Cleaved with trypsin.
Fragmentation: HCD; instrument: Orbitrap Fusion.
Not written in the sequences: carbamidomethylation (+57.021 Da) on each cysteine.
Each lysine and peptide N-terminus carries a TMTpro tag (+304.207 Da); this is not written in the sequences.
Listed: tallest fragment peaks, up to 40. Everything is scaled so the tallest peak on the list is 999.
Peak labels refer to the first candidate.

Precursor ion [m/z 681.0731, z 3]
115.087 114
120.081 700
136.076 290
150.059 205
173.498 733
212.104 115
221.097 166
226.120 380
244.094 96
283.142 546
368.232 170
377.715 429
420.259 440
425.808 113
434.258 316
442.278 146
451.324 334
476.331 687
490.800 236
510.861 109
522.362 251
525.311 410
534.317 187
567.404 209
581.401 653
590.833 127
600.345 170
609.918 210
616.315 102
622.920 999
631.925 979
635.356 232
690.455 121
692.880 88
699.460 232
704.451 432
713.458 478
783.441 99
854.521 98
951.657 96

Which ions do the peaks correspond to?
150.059: y1 +M; 221.097: y2 +A; 616.315: y6; 425.808: b2^2 +KL; 951.657: b3 +T; 476.331: b3^2; 581.401: b5^2 +PI; 631.925: b6^2 +T; 713.458: b7^2 +Y; 854.521: b10^2 +PQG; 622.920: b6-H2O^2; 704.451: b7-H2O^2; 226.120: int. PQ; 283.142: int. PQG; 136.076: immonium Y

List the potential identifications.
KLTPITYPQGLAM
Confidence: confident, 99%

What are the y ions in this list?
y1, y2 and y6.

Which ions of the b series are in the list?
b2, b3, b5, b6, b7 and b10.

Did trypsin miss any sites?
The enzyme failed to cut after K1, giving a count of 1.